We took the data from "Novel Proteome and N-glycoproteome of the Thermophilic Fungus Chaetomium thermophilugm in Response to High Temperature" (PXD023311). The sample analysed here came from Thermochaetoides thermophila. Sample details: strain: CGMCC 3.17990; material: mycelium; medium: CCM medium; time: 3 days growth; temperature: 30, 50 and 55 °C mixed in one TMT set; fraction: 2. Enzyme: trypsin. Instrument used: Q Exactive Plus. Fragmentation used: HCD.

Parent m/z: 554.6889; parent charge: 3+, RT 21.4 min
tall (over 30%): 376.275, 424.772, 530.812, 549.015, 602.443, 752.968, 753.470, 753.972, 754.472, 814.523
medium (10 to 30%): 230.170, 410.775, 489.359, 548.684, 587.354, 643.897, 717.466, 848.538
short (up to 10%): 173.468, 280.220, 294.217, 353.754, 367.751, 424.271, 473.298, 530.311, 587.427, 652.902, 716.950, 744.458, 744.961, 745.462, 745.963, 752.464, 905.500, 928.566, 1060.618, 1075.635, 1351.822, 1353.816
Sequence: [+229.1629]-K[+229.1629]FNPDLIK[+229.1629] - very high
Formula: C70[13C]12H135N14[15N]3O18; Error: -2.2 ppm; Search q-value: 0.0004; From protein: Ubiquitin carboxyl-terminal hydrolase-like protein (CTHT_0026420, G0S6J3); Location: 450-457; Neutral mass: 1661.045 Da
Matched peaks: [(230.170, "cleaved tag"), (294.217, "b1²⁺"), (367.751, "b2²⁺"), (376.275, "y1"), (424.772, "b3²⁺"), (473.298, "b4²⁺"), (489.359, "y2"), (530.812, "b5²⁺"), (548.684, "p-H2O³⁺"), (549.015, "p-NH3³⁺"), (587.354, "b6²⁺"), (587.427, "b1"), (602.443, "y3"), (643.897, "b7²⁺"), (717.466, "y4"), (814.523, "y5"), (848.538, "b3"), (928.566, "y6"), (1060.618, "b5"), (1075.635, "y7")]